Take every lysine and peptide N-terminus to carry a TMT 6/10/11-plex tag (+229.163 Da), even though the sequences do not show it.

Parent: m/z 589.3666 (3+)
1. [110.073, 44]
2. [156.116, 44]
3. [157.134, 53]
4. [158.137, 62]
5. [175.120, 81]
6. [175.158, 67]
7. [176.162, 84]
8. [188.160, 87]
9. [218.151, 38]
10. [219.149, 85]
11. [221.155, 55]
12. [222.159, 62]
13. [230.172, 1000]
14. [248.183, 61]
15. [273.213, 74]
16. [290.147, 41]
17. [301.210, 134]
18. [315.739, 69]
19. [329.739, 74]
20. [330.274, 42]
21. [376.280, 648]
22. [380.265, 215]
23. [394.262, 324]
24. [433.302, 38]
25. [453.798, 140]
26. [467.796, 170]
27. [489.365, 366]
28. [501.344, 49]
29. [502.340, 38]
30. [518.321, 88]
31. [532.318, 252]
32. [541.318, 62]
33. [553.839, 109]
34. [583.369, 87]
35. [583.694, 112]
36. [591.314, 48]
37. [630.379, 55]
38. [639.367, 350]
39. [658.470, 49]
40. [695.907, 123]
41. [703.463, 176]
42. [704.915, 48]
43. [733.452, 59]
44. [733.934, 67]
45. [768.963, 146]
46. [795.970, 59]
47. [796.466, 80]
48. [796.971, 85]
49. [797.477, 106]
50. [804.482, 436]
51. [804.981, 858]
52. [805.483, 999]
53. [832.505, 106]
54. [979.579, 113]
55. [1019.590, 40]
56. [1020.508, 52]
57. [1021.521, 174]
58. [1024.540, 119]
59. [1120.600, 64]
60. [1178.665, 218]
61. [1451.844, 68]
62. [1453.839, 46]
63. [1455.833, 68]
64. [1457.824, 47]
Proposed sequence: AKEFEDVLK (high)
Error: +10.5 ppm; Matched intensity: 44%; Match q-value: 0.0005; Precursor neutral mass: 1765.078 Da; Order not fixed by the main ion series: none
Fragment ions: 230.172 is whole tag | 273.213 is a1 | 301.210 is b1 | 329.739 is b2++ | 376.280 is y1 | 394.262 is b3++ | 467.796 is b4++ | 489.365 is y2 | 532.318 is b5++ | 583.694 is prec-NH3+++ | 639.367 is b7++ | 658.470 is b2 | 695.907 is b8++ | 703.463 is y4 | 733.452 is y8++ | 832.505 is y5 | 979.579 is y6 | 1178.665 is b6

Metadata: The proteins were cleaved with trypsin. Fragment ions were generated by HCD.